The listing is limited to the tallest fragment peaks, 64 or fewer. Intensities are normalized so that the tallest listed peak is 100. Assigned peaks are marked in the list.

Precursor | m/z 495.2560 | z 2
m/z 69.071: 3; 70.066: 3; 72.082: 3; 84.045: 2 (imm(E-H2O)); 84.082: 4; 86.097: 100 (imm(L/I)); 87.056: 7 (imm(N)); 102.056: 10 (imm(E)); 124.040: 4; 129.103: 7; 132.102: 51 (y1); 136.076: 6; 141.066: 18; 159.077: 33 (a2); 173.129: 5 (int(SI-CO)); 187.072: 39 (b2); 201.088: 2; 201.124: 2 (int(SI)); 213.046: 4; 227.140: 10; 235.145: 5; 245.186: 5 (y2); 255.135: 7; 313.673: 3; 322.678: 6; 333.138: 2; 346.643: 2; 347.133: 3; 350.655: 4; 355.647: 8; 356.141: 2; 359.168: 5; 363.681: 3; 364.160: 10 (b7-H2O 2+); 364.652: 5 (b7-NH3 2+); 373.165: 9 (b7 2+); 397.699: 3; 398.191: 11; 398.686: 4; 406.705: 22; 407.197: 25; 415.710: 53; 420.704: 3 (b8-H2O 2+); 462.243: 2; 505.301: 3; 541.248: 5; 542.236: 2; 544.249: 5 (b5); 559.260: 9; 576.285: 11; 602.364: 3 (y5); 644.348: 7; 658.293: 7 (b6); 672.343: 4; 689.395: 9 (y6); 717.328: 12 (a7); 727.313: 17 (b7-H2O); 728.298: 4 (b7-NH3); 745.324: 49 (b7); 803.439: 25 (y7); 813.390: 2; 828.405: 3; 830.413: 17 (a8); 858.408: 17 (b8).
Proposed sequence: GENSRNSIL
How sure: near certain, 99%
Calculated mass: 988.4938 Da
Intensity explained: 61%
Measured neutral mass: 988.497 Da

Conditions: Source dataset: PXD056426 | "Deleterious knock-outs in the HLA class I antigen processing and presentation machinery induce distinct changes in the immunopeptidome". Species: Homo sapiens. Sample conditions: strain: HAP1; material: cultured cells; extract: HLA class I immunopeptides (W6/32 immunoprecipitation). Digestion protocol: none (no protease). Data were collected with HCD fragmentation on Q Exactive HF.